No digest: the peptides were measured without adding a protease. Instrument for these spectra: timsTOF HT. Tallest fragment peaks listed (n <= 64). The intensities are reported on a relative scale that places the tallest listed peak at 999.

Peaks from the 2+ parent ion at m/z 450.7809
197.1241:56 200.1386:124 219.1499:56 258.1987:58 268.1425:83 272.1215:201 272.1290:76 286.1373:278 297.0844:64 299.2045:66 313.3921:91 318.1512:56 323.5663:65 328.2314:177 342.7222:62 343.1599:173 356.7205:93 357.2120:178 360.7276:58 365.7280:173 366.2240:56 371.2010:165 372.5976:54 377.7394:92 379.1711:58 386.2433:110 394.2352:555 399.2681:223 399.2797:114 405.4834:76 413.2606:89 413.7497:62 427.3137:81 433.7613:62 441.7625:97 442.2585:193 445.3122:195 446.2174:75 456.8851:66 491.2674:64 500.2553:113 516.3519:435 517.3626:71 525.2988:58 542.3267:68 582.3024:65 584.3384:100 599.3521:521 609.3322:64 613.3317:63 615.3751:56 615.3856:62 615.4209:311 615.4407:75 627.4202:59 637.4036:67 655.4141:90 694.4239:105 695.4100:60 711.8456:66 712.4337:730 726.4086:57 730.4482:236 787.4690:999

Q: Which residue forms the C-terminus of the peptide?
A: The residue is glycine (G).

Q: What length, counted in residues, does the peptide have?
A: Residue count: 9.

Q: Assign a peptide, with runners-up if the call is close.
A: IGDVAKKLG (high, 99%)

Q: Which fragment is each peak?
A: 787.4690 y8, 712.4337 b7, 394.2352 y8^2, 516.3519 y5, 615.4209 y6, 286.1373 b3, 730.4482 y7, 272.1215 internal-GDV, 445.3122 y4, 442.2585 parent-NH3^2, 357.2120 y7-NH3^2, 328.2314 internal-AKK, 343.1599 internal-GDVA, 365.7280 y7^2, 200.1386 internal-AK, 694.4239 b7-H2O, 584.3384 b6, 356.7205 b7^2, 413.2606 b8^2, 299.2045 y3-H2O, 695.4100 b7-NH3

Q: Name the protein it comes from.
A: High mobility group protein B1 (Hmgb1, P63158), residues 122 to 130; the same sequence is also encoded elsewhere (other genes: 2).

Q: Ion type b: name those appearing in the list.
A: b3, b6, b7 and b8.